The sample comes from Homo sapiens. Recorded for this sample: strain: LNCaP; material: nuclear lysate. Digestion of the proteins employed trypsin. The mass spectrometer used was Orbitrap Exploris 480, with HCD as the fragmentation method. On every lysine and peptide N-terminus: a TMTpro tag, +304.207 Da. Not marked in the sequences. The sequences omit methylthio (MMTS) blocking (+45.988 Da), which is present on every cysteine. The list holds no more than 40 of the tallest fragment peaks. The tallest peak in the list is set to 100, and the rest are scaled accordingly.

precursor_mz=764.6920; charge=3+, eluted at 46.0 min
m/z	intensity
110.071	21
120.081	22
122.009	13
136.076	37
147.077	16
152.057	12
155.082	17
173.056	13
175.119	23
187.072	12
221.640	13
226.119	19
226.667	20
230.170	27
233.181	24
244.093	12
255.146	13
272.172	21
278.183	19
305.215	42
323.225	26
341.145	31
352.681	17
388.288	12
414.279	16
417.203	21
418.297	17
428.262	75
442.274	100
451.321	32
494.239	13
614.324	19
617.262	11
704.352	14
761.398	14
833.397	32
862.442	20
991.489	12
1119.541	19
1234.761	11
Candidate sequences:
  HLCEPGADGAETFADGVPR (secure, 99%)
Elemental formula: C91[13C]7H151N25[15N]2O32S2 | Theoretical neutral mass: 2291.0635 Da | Mass error: -4.1 ppm | Share of listed intensity explained: 72% | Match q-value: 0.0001 | Observed mass: 2291.054 Da | Order not fixed by the main ion series: P5-G6, A7-D8, G9-A10, A14-D15, G16-V17
Fragment ions: 442.274: b(1), 428.262: y(4), 305.215: intact tag, 833.397: b(4), 341.145: int(PGAD), 175.119: y(1), 120.081: imm F, 417.203: b(4)++, 272.172: y(2), 110.071: imm H, 862.442: y(8), 226.119: int(PGA), 1119.541: y(11), 278.183: b(2)++, 614.324: y(6), 155.082: int(PG), 352.681: b(3)++, 414.279: a(1), 704.352: b(3), 761.398: y(7), 494.239: b(6)++, 221.640: b(1)++, 173.056: int(DG), 255.146: y(2)-NH3, 187.072: int(AD), 244.093: int(GAD), 991.489: y(9)